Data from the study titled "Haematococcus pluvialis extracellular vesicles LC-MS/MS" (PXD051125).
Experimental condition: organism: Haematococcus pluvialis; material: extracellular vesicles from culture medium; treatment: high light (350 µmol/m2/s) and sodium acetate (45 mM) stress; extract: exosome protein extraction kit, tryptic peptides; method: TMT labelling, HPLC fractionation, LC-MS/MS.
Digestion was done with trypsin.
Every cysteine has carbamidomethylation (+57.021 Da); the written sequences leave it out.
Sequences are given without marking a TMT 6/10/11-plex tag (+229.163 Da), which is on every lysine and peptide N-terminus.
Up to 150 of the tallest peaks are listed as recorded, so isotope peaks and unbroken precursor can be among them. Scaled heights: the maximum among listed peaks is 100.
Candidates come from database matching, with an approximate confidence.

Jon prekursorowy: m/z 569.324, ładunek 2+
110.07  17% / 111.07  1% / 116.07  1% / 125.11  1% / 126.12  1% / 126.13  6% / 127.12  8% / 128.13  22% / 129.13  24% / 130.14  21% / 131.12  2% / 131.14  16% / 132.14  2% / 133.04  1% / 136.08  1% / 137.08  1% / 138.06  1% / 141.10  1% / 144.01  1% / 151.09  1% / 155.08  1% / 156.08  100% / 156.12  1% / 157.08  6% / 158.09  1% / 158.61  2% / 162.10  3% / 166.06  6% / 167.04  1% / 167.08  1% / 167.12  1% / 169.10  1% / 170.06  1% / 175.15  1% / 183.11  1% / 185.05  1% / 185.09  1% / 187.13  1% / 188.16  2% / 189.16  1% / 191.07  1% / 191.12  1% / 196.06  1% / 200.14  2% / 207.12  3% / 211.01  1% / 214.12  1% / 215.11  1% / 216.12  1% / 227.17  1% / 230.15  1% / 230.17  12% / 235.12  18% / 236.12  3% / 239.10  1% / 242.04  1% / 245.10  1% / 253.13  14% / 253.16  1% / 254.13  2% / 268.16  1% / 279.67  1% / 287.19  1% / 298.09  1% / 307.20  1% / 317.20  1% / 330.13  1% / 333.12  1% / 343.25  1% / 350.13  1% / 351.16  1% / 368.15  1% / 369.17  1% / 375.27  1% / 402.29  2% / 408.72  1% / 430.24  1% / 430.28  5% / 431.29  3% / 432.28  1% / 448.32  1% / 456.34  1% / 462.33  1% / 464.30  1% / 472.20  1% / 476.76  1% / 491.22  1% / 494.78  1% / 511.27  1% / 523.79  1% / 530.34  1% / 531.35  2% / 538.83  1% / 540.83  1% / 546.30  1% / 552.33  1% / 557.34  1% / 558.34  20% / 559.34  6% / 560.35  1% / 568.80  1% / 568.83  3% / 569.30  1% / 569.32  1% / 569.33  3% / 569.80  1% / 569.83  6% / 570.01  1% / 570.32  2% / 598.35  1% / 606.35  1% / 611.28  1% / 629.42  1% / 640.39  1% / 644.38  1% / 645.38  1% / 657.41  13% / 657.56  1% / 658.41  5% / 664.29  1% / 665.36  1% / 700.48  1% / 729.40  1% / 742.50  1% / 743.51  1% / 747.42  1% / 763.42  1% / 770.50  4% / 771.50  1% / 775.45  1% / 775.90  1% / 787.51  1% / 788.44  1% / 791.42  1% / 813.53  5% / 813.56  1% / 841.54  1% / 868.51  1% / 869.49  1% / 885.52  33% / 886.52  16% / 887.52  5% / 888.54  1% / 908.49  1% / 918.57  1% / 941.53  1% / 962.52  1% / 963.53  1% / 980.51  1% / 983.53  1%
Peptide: SLQVIDPH
Match confidence: 99%
Mods: only the fixed ones
Elemental formula: C48[13C]4H85N12[15N]O15
Calculated mass: 1136.6393 Da
Explained intensity: 75%
Cleavages seen: 7 of 7
From protein: eIF3 p110 (HaLaN_05563, A0A699YJJ8)
Precursor neutral mass: 1136.633 Da
Cleavage: one end was not made by the enzyme
Order not fixed by the main ion series: none
Ions assigned: H immonium = 110.07 | tag reporter = 126.12 | tag reporter = 126.13 | tag reporter = 127.12 | tag reporter = 128.13 | tag reporter = 129.13 | tag reporter = 130.14 | tag reporter = 131.14 | y1-H2O = 138.06 | y1 = 156.08 | y1 13C = 157.08 | whole tag = 230.17 | y2-H2O = 235.12 | y2 = 253.13 | y2 13C = 254.13 | b1 = 317.20 | y3 = 368.15 | a2 = 402.29 | b2 = 430.28 | a3 = 530.34 | b3 = 558.34 | b3 13C = 559.34 | b3 13C2 = 560.35 | prec^2 = 569.33 | b4-NH3 = 640.39 | b4 = 657.41 | b4 13C = 658.41 | a5 = 742.50 | b5 = 770.50 | b5 13C = 771.50 | b6 = 885.52 | b6 13C = 886.52 | b6 13C2 = 887.52